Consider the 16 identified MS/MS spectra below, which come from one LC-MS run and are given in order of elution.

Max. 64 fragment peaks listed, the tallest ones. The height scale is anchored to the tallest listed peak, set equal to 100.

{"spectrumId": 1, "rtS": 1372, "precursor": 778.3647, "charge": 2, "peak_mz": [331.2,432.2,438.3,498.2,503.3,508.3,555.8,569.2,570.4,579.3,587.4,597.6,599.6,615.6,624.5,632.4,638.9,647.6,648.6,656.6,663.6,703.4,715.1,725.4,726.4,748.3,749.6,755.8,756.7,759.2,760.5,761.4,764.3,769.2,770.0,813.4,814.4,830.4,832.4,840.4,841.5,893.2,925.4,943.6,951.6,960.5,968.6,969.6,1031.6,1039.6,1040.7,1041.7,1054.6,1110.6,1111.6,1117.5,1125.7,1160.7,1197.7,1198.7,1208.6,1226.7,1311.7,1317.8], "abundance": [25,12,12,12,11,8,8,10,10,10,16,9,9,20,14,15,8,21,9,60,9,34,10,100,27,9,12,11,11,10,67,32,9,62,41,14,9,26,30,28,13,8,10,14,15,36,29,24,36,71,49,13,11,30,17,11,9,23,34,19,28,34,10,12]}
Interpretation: GWNSAAQDTGEYKK picked at isotope +1 [99%]
Ions assigned:
y3: 438.3
b5-H2O: 498.2
y10++: 555.8
b6: 587.4
y11++: 599.6
y5: 624.5
y12++: 656.6
y6: 725.4
y6 isotope: 726.4
y13++: 749.6
precursor-H2O++: 769.2
b8-NH3: 813.4
b8: 830.4
y7: 840.4
y7 isotope: 841.5
y8: 968.6
y9: 1039.6
y9 isotope: 1040.7
y10: 1110.6
y10 isotope: 1111.6
b11: 1117.5
y11: 1197.7
y11 isotope: 1198.7
y12: 1311.7

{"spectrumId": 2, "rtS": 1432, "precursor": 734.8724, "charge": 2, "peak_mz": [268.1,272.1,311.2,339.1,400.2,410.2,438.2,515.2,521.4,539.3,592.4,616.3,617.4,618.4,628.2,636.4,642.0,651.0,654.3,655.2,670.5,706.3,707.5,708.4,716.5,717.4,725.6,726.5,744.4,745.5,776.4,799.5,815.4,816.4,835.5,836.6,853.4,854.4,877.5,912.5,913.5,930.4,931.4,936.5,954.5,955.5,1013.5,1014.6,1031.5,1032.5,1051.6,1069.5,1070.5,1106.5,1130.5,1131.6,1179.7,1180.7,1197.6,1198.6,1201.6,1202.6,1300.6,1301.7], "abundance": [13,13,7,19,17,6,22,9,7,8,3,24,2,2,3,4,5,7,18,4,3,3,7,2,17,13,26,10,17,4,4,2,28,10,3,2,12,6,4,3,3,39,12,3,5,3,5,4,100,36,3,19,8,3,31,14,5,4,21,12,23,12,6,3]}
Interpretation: PAVAVTDAQTDQPR [99%]
Ions assigned:
b3: 268.1
y2: 272.1
a4: 311.2
b4: 339.1
y3: 400.2
a5: 410.2
b5: 438.2
y4: 515.2
b6-H2O: 521.4
b6: 539.3
y5: 616.3
y5 isotope: 617.4
b7-H2O: 636.4
y12++: 651.0
b7: 654.3
b7 isotope: 655.2
b8-H2O: 707.5
precursor-H2O++: 725.6
y6: 744.4
y6 isotope: 745.5
y7: 815.4
y7 isotope: 816.4
b9-H2O: 835.5
b9: 853.4
b9 isotope: 854.4
y8-H2O: 912.5
y8: 930.4
y8 isotope: 931.4
b10-H2O: 936.5
b10: 954.5
b10 isotope: 955.5
y9-H2O: 1013.5
y9: 1031.5
y9 isotope: 1032.5
b11-H2O: 1051.6
b11: 1069.5
b11 isotope: 1070.5
y10: 1130.5
y10 isotope: 1131.6
b12-H2O: 1179.7
b12: 1197.6
b12 isotope: 1198.6
y11: 1201.6
y11 isotope: 1202.6
y12: 1300.6
y12 isotope: 1301.7

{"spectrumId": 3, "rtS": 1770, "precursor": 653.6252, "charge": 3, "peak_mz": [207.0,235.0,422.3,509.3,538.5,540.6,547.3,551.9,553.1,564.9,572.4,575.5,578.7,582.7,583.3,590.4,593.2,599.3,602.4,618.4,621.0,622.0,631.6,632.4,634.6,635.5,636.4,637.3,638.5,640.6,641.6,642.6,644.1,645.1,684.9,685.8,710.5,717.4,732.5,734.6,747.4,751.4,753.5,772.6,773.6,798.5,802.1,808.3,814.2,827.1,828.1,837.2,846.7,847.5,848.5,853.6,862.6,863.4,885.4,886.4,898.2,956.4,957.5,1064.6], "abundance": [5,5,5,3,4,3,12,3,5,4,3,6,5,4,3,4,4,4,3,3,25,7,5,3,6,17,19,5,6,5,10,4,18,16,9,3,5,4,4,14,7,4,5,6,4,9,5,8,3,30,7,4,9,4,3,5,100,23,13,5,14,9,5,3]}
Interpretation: YAAGQVSTHDM(+15.99)LDYQDK picked at isotope +1 [98%]
Ions assigned:
b2: 235.0
b6: 590.4
y10++: 641.6
y11++: 684.9
y12++: 734.6
y13++: 798.5
y14++: 827.1
y15++: 862.6
y16++: 898.2

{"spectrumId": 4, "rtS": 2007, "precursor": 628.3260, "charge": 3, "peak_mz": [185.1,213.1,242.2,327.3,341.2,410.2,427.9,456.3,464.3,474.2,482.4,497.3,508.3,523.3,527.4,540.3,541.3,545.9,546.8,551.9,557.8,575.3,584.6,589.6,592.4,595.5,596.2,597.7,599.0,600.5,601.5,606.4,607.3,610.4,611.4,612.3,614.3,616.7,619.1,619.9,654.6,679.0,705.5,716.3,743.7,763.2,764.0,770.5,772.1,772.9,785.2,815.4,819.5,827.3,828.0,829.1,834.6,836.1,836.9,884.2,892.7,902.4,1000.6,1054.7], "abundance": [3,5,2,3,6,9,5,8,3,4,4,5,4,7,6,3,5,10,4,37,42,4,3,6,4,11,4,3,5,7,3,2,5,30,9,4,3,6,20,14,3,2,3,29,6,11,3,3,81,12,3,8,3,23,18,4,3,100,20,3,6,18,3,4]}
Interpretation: VLQGERPLAN(+0.98)DNTELGR [85%]; or VLQGERPLANDN(+0.98)TELGR [10%]
These differ only in where the modification sits.
Ions assigned, assuming the first:
a2: 185.1
b2: 213.1
b3: 341.2
y4-H2O: 456.3
y4: 474.2
b5: 527.4
b10++: 540.3
y10++ or y15-H2O+++: 551.9
y15+++: 557.8
y5: 575.3
y16+++: 595.5
y12++: 679.0
b13++: 705.5
y14++: 772.1
y15-H2O++ or y15-NH3++: 827.3
y15++: 836.1
y16++: 892.7
y8-NH3: 902.4

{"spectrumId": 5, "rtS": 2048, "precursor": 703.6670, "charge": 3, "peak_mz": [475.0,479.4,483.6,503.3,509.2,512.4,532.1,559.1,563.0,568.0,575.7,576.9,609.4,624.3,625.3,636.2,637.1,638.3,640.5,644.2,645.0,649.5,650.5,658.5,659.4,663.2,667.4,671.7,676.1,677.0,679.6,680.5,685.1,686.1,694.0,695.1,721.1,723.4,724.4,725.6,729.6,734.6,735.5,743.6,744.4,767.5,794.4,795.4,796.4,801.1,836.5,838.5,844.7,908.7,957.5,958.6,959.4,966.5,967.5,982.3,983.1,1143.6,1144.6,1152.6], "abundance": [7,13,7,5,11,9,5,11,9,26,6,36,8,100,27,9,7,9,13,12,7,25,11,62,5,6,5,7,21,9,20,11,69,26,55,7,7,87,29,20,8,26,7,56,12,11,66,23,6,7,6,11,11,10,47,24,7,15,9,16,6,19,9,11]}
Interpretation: TTHQGLEAQGEYAVN(+0.98)SQFK [95%]
Ions assigned:
y8++: 479.4
b10-H2O++: 503.3
y4: 509.2
b10++: 512.4
b11-H2O++: 568.0
b11++: 576.9
y5: 624.3
y5 isotope: 625.3
b6: 638.3
b12++: 658.5
y12++: 671.7
b13++: 694.0
y6: 723.4
y6 isotope: 724.4
b14-H2O++: 734.6
b14++: 743.6
b7: 767.5
y7: 794.4
y7 isotope: 795.4
b15++: 801.1
b8: 838.5
b16++: 844.7
b17++: 908.7
y8: 957.5
y8 isotope: 958.6
b9: 966.5
b9 isotope: 967.5
b18++: 982.3
y10: 1143.6
y10 isotope: 1144.6
b11: 1152.6

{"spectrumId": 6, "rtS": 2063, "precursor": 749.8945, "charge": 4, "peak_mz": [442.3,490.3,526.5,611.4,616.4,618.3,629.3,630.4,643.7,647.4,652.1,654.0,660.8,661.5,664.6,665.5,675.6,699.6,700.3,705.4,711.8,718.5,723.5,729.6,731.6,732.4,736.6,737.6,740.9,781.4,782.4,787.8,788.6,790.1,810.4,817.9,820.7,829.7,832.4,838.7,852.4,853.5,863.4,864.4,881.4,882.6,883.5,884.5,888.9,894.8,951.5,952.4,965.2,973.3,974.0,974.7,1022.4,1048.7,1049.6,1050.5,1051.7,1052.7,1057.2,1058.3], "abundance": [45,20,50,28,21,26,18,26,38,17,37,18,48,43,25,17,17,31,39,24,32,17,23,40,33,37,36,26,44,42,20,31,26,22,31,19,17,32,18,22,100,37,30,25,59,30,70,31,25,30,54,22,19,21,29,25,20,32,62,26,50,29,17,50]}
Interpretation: AATAPAQAQAPAPAQQTTPATPAPAVAAETPK picked at isotope +1 [90%]
Ions assigned:
b7: 611.4
y6: 616.4
b17++: 787.8
b9: 810.4
b18++: 838.7
b10-H2O: 863.4
b10: 881.4
b10 isotope: 882.6
y9: 883.5
y9 isotope: 884.5
b21++: 973.3
y20++: 974.0
b12: 1049.6
b12 isotope: 1050.5
y11: 1051.7
y11 isotope: 1052.7
b23++: 1057.2
y22++: 1058.3

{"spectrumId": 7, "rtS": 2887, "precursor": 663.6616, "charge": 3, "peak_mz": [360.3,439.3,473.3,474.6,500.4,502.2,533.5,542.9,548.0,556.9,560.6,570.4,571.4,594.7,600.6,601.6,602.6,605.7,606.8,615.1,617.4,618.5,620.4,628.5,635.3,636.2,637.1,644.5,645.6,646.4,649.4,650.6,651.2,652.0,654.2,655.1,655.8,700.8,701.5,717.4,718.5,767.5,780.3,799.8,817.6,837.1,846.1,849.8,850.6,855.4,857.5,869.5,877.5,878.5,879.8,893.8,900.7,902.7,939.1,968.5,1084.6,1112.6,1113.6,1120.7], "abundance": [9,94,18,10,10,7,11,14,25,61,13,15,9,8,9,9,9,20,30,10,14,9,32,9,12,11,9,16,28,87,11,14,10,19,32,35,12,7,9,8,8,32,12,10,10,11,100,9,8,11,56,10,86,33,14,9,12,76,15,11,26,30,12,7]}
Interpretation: GQIGDRELN(+0.98)GAPYDDLVR [95%]
Ions assigned:
y7++: 439.3
y4: 502.2
b11-H2O++: 548.0
b11++: 556.9
b12++: 605.7
y5 or y11++: 617.4
y6: 780.3
y14++: 817.6
y15++: 846.1
b8: 869.5
y7: 877.5
y7 isotope: 878.5
y16++: 902.7
b11: 1112.6
b11 isotope: 1113.6
y10: 1120.7

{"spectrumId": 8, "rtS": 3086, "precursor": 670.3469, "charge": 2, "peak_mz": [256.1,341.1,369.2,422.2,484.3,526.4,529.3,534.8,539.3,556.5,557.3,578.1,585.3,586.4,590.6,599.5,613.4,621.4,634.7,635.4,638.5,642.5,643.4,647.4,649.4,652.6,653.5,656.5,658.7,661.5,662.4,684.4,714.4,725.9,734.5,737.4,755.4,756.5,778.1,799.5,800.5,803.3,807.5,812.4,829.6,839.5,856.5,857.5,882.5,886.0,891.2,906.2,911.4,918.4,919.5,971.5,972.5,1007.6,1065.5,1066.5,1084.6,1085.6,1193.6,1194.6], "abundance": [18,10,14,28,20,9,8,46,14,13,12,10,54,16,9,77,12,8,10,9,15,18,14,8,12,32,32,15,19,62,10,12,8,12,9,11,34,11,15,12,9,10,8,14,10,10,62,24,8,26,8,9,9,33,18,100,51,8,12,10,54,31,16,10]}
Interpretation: AAILN(+0.98)GDVYFQK [99%]
Ions assigned:
b3: 256.1
b4: 369.2
y3: 422.2
b5: 484.3
y4: 585.3
y4 isotope: 586.4
y10++: 599.5
b7: 656.5
precursor-H2O++: 661.5
y5: 684.4
b8-H2O: 737.4
b8: 755.4
b8 isotope: 756.5
y6: 799.5
y7: 856.5
y7 isotope: 857.5
b9: 918.4
b9 isotope: 919.5
y8: 971.5
y8 isotope: 972.5
b10: 1065.5
y9: 1084.6
y9 isotope: 1085.6
b11: 1193.6
b11 isotope: 1194.6

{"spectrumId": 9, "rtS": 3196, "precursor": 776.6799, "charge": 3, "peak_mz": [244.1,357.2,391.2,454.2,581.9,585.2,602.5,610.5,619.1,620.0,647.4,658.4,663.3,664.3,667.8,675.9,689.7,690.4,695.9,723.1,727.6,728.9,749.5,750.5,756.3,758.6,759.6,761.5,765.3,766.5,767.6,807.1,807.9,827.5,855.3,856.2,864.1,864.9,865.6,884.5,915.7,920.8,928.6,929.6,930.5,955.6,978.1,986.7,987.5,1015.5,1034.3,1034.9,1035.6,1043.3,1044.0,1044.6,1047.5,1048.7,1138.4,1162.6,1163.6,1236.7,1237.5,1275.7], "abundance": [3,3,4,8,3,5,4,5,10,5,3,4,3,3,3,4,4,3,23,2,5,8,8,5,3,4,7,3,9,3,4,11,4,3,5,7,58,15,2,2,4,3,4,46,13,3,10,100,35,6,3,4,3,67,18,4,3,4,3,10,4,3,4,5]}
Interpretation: SGVLNMNDYDGN(+0.98)GYYFNAGKK [95%]
Ions assigned:
b3: 244.1
b4: 357.2
b5-NH3: 454.2
y10++: 581.9
y11++: 610.5
y12++: 667.8
y18+++: 695.9
y19+++: 728.9
y13++: 749.5
y14++: 807.1
y7: 827.5
y15++: 864.1
y16++: 929.6
y17++: 986.7
y18++: 1043.3
y9: 1047.5
y10: 1162.6
y10 isotope: 1163.6

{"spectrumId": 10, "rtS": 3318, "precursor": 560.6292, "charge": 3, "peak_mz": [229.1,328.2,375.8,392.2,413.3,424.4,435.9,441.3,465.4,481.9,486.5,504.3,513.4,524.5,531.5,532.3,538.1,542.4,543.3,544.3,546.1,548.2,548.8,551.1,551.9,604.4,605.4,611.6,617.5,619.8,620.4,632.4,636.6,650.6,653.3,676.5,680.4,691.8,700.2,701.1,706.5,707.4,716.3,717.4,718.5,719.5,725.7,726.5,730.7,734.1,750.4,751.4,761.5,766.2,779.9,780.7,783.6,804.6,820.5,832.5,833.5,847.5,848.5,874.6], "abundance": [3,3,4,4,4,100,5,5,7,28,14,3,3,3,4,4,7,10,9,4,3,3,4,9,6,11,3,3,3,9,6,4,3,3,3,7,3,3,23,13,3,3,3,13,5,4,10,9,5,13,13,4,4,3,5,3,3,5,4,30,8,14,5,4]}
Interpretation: IDVIYIDPPYNTGAK picked at isotope +1 [99%]
Ions assigned:
b2: 229.1
b3: 328.2
y7++: 375.8
y8++: 424.4
b4: 441.3
y9++: 481.9
b5: 604.4
b5 isotope: 605.4
y11++: 619.8
y6: 653.3
b6: 717.4
b6 isotope: 718.5
y13++: 725.7
y7: 750.4
y7 isotope: 751.4
b7: 832.5
b7 isotope: 833.5
y8: 847.5
y8 isotope: 848.5

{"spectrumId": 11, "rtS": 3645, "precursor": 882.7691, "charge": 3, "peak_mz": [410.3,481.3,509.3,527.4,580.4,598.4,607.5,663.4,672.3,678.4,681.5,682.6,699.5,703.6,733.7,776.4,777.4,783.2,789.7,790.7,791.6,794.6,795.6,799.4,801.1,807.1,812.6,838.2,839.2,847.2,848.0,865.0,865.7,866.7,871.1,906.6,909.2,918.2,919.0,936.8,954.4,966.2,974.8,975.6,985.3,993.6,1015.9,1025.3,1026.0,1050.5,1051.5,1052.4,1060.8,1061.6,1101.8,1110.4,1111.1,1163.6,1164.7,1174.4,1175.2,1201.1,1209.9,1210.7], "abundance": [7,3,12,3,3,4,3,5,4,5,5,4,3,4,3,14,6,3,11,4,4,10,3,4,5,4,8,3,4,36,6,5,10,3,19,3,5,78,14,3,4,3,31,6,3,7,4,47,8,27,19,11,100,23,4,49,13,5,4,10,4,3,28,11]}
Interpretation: EVAQVATIAAN(+0.98)GDNKIGSDIAEAMEK [85%]; or EVAQVATIAANGDN(+0.98)KIGSDIAEAMEK [10%]
These differ only in where the modification sits.
Ions assigned, assuming the first:
b4-H2O: 410.3
b5-H2O: 509.3
b5: 527.4
b6-H2O: 580.4
b6: 598.4
y5: 607.5
b7-H2O: 681.5
b7: 699.5
y13++: 703.6
y15++: 789.7
y7: 791.6
b8-H2O: 794.6
b8: 812.6
y16++: 847.2
b18++: 871.1
y8: 906.6
y18++: 918.2
y19++: 974.8
b20++: 985.3
y9: 993.6
y20++: 1025.3
y10: 1050.5
y10 isotope: 1051.5
y21++: 1060.8
y22++: 1110.4
y11: 1163.6
y11 isotope: 1164.7
y23++: 1174.4
y24++: 1209.9

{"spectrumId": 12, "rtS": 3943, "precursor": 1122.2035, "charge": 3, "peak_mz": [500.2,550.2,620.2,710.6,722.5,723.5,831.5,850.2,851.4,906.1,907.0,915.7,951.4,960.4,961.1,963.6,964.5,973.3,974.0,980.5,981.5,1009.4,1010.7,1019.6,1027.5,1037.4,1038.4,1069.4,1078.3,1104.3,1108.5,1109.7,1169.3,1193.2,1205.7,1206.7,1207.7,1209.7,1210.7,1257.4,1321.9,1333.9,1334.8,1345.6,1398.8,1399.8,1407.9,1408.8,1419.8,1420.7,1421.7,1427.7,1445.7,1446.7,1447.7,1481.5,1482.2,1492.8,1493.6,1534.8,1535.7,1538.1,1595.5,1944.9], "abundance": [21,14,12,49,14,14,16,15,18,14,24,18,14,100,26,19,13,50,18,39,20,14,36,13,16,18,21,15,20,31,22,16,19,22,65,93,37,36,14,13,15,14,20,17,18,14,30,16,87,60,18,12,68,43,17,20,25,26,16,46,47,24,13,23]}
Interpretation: ISM(+15.99)GHIATTVSDDTPSSLDPLTQEETAFLDR picked at isotope +1 [90%]
Ions assigned:
y4: 550.2
y12++: 710.6
y6: 722.5
y7: 851.4
b18++: 915.7
y17++: 960.4
b19++: 973.3
y8: 980.5
y8 isotope: 981.5
y18++: 1010.7
b10: 1027.5
b21++: 1078.3
y9: 1108.5
y9 isotope: 1109.7
y21++: 1169.3
y10: 1209.7
y10 isotope: 1210.7
b24++: 1257.4
b25++: 1321.9
b27-H2O++: 1398.8
b27++: 1407.9
y12: 1419.8
y12 isotope: 1420.7
b14-H2O: 1427.7
b14: 1445.7
b14 isotope: 1446.7
b28++: 1481.5
y13: 1534.8
y13 isotope: 1535.7
b29++: 1538.1
b30++: 1595.5
b19: 1944.9

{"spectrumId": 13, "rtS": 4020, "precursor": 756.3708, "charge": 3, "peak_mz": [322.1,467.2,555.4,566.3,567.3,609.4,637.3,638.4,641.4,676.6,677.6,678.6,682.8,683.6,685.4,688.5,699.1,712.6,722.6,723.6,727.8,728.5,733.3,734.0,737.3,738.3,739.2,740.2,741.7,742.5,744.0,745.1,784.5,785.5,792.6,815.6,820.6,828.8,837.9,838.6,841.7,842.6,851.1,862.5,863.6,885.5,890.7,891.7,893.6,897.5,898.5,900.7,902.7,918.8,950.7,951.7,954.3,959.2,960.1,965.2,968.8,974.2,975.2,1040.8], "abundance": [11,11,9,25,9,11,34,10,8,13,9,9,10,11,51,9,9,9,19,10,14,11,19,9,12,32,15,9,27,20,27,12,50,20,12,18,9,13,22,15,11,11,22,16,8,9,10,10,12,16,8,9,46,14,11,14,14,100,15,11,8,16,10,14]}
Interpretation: WYLESINHNPDIFAVEYR picked at isotope +1 [99%]
Ions assigned:
a2: 322.1
y3: 467.2
y9++: 555.4
y4: 566.3
y4 isotope: 567.3
y5: 637.3
y5 isotope: 638.4
b11++: 685.4
y12++: 738.3
y6: 784.5
y6 isotope: 785.5
b13++: 815.6
y14++: 837.9
b14++: 851.1
y7: 897.5
y7 isotope: 898.5
b15++: 900.7
y15++: 902.7
y16++: 959.2
b16++: 965.2
y17++: 1040.8

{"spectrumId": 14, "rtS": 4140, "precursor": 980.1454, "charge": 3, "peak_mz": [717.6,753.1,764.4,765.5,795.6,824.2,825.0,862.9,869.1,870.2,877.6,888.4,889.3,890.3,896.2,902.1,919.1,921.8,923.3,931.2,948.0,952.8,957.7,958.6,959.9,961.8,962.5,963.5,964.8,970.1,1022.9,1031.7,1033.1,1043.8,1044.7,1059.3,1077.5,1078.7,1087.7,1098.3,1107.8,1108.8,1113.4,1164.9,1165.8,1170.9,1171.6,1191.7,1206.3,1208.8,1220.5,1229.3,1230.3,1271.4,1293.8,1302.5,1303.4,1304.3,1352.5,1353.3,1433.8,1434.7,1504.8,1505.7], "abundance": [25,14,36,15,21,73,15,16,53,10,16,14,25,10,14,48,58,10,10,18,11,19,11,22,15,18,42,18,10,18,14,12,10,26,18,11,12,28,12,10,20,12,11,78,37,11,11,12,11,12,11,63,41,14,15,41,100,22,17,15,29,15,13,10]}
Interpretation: SFVFENQM(+15.99)YEGRPTGTVTIFLDDVR picked at isotope +1 [90%]; or SFVFEN(+0.98)QM(+15.99)YEGRPTGTVTIFLDDVR [5%]
Either deamidation, or the instrument picked a heavier isotope.
Ions assigned, assuming the first:
y13++: 717.6
b12++: 753.1
y6: 764.4
y6 isotope: 765.5
y14++: 795.6
y15++: 824.2
y22+++: 869.1
y7: 877.6
y23+++: 902.1
b16++: 931.2
y17++: 970.1
y18++: 1043.8
y9: 1077.5
b19++: 1087.7
y19++: 1107.8
y20++: 1164.9
y21++: 1229.3
y22++: 1302.5
y23++: 1352.5
y13: 1433.8
y13 isotope: 1434.7
b12: 1504.8
b12 isotope: 1505.7

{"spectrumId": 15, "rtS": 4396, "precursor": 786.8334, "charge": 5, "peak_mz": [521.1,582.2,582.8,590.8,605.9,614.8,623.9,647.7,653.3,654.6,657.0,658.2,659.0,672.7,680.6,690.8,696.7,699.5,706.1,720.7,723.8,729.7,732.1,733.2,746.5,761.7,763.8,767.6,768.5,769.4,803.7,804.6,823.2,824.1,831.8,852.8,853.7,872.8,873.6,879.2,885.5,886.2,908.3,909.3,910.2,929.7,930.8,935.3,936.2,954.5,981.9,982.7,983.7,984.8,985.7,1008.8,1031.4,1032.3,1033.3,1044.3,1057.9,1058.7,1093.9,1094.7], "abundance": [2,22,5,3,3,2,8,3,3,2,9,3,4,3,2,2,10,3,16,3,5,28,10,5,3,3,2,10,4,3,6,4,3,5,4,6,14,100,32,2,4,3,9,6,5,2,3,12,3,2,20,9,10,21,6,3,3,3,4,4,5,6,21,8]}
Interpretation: LKETLLGDSLADEKQQVVFAPIAFPEPVFSSSIKPK picked at isotope +1 [90%]
Ions assigned:
b18+++: 657.0
b19+++: 706.1
b20+++: 729.7
y13++: 732.1
y7: 746.5
y14++: 767.6
y16++: 872.8
y17++: 908.3
b17++: 935.3
y18++: 981.9
b18++: 984.8
b20++: 1093.9

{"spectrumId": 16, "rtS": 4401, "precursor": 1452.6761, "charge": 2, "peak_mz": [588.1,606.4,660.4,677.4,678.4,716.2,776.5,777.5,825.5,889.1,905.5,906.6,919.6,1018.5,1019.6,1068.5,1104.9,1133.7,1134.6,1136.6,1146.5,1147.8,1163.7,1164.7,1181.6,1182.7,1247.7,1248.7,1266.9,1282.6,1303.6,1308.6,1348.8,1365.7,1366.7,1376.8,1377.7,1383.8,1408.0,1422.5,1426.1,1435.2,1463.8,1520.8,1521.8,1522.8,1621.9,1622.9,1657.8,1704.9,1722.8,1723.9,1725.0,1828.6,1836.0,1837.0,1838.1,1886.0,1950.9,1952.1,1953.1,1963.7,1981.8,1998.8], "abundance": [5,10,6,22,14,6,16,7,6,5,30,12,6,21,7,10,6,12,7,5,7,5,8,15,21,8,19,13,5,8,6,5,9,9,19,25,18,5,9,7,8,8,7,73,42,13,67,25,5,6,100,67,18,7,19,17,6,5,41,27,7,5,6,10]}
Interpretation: ASENLYFQDITTGSENDIEVATQMAR picked at isotope +1 [99%]
Ions assigned:
y5: 606.4
y6: 677.4
b6: 678.4
y7: 776.5
y7 isotope: 777.5
b7: 825.5
y8: 905.5
y8 isotope: 906.6
y9: 1018.5
y9 isotope: 1019.6
b9: 1068.5
y10: 1133.7
y10 isotope: 1134.6
b10-H2O: 1163.7
b10-NH3: 1164.7
b10: 1181.6
b10 isotope: 1182.7
y11: 1247.7
y11 isotope: 1248.7
b11: 1282.6
y23++: 1308.6
b12-H2O: 1365.7
b12-NH3: 1366.7
y12: 1376.8
y12 isotope: 1377.7
b12: 1383.8
y25-H2O++: 1408.0
y13: 1463.8
y14: 1520.8
y14 isotope: 1521.8
y15: 1621.9
y15 isotope: 1622.9
y16-H2O: 1704.9
y16: 1722.8
y16 isotope: 1723.9
y17: 1836.0
y17 isotope: 1837.0
b17: 1886.0
y18: 1950.9
y18 isotope: 1952.1
b18-NH3: 1981.8
b18: 1998.8

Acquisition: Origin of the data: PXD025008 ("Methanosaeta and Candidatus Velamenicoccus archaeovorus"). Metaproteomics of a methanogenic limonene-degrading enrichment culture containing Methanosaeta and the Omnitrophica (OP3) epibiont Candidatus Velamenicoccus archaeovorus, to study its predatory metabolism. Two replicate cultures were split by differential centrifugation into three cell fractions (10kS cells, 100S aggregates, 100S cells), each separated by SDS-PAGE into 10 gel slices. The peptides result from digestion with trypsin. The instrument in this experiment was LTQ Orbitrap Velos; ions were fragmented by CID. MS2 resolution: low (0.5 m/z tolerance).